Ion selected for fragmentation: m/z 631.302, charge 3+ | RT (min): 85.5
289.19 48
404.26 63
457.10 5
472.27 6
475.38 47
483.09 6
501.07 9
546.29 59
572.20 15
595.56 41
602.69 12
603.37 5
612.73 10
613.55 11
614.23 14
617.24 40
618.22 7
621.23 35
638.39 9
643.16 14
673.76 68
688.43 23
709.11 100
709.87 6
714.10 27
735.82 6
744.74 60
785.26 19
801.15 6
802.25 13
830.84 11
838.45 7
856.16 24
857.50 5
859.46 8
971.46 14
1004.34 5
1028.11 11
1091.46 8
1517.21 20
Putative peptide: GGYGGLGGGSEAAVAAAAADGGR
Probability correct: 0.90
Share of listed intensity explained: 65%; Bond coverage: 9 of 22; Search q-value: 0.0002; Organism: Trichonephila clavipes; Residues whose order the peaks leave open: G1-E11, A12-A15
Matched peaks: 709.11 is b18++; 673.76 is b17++; 404.26 is y4; 744.74 is b19++; 546.29 is y6; 289.19 is y3; 475.38 is y5; 617.24 is y7; 688.43 is y8; 802.25 is b20++; 602.69 is b15++; 830.84 is b21++; 501.07 is y12++; 638.39 is b16++; 859.46 is b22++; 618.22 is y7 M+1; 735.82 is b19-H2O++

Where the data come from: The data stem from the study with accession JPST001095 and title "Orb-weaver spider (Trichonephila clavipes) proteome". Material from Trichonephila clavipes was analysed. Proteomic characterisation of dragline silk from the orb-weaver spider Trichonephila clavipes. Three silk samples were each injected twice; there are no experimental groups. Recorded for this sample: material: dragline silk. Digestion enzyme: trypsin. For these measurements the instrument was LTQ Orbitrap. Fragment masses are of low resolution, good to about 0.5 m/z.